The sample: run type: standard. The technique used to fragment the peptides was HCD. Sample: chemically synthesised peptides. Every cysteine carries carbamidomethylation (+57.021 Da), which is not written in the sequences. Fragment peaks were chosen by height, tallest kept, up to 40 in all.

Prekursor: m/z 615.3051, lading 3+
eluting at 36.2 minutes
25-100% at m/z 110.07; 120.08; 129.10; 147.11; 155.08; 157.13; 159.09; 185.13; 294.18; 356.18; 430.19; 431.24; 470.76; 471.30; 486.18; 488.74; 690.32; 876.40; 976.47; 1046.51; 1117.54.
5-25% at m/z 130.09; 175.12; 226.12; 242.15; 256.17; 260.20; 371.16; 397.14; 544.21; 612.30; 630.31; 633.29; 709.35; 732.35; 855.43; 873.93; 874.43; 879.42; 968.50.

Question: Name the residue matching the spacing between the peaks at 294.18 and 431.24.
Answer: Spacing 137.06 -> histidine (H), residue mass 137.06.

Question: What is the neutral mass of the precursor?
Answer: 1842.893 Da, the result of (m/z minus 1.00728) times 3.

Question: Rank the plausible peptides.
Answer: PGSEDKLAGLWGSDHFK
Posterior probability: 99%

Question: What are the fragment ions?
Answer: 110.07 is imm H | 120.08 is imm F | 129.10 is y1-H2O | 130.09 is y1-NH3 | 147.11 is y1 | 155.08 is b2 | 157.13 is int(LA-CO) | 159.09 is imm W | 185.13 is int(LA) | 242.15 is int(LAG) | 294.18 is y2 | 371.16 is b4 | 430.19 is y7-NH3^2+ | 431.24 is y3 | 486.18 is b5 | 633.29 is y5 | 690.32 is y6 | 709.35 is b7-H2O | 855.43 is b9 | 873.93 is y16^2+ | 874.43 is y16^2+ M+1 | 876.40 is y7 | 968.50 is b10 | 1046.51 is y9 | 1117.54 is y10

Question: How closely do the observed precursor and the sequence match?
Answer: Taking 615.3040 as the calculated m/z, the error equals +1.8 ppm.

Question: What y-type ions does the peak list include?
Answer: y1, y2, y3, y5, y6, y7, y9, y10 and y16.

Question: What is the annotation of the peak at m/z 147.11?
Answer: m/z 147.11 is y1: the last residue (K), charge 1+.